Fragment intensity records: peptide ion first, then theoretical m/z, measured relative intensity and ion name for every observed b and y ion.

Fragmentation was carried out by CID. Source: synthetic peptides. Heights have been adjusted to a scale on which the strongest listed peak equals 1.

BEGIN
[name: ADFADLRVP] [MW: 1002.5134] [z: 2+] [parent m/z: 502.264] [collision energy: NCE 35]
# m/z, Height, ion
187.071, 0.070, b2
215.139, 0.120, y2
300.179, 0.020, y5²⁺
334.140, 0.170, b3
371.240, 0.320, y3
395.198, 0.140, b7²⁺
405.177, 0.270, b4
409.232, 0.550, y7²⁺
444.732, 0.420, b8²⁺
466.745, 0.070, y8²⁺
484.324, 0.950, y4
520.204, 0.120, b5
599.351, 0.550, y5
633.288, 0.140, b6
670.388, 0.280, y6
789.389, 0.300, b7
817.457, 0.110, y7
888.457, 1.000, b8
END

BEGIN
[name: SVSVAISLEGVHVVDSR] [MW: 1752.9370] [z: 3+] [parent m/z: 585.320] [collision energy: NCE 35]
# m/z, Height, ion
187.108, 0.040, b2
262.151, 0.060, y2
274.140, 0.010, b3
356.690, 0.010, y6²⁺
434.735, 0.050, y8²⁺
444.245, 0.030, b5
499.257, 0.050, y9²⁺
555.799, 0.240, y10²⁺
557.329, 0.070, b6
575.315, 0.020, y5
599.315, 0.240, y11²⁺
644.361, 0.050, b7
655.857, 0.240, y12²⁺
691.375, 0.280, y13²⁺
740.910, 0.100, y14²⁺
746.904, 0.040, b15²⁺
784.426, 1.000, y15²⁺
886.488, 0.010, b9
943.509, 0.010, b10
END

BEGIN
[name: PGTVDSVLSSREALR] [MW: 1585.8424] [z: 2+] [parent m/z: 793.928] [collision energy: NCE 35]
# m/z, Height, ion
256.129, 0.020, b3
288.203, 0.020, y2
355.198, 0.020, b4
359.240, 0.100, y3
409.728, 0.010, y7²⁺
466.270, 0.010, y8²⁺
470.225, 0.140, b5
488.283, 0.050, y4
515.804, 0.020, y9²⁺
550.291, 0.080, b11²⁺
557.257, 0.020, b6
559.320, 1.000, y10²⁺
614.812, 0.020, b12²⁺
616.833, 0.030, y11²⁺
644.384, 0.030, y5
650.331, 0.020, b13²⁺
656.325, 0.020, b7
666.367, 0.030, y12²⁺
706.873, 0.020, b14²⁺
716.891, 0.040, y13²⁺
731.416, 0.050, y6
745.402, 0.070, y14²⁺
769.409, 0.040, b8
818.448, 0.040, y7
931.532, 0.030, y8
943.473, 0.050, b10
1030.600, 0.020, y9
1099.574, 0.050, b11
1117.632, 0.080, y10
1228.617, 0.100, b12
1232.659, 0.010, y11
1299.654, 0.020, b13
1412.738, 0.150, b14
END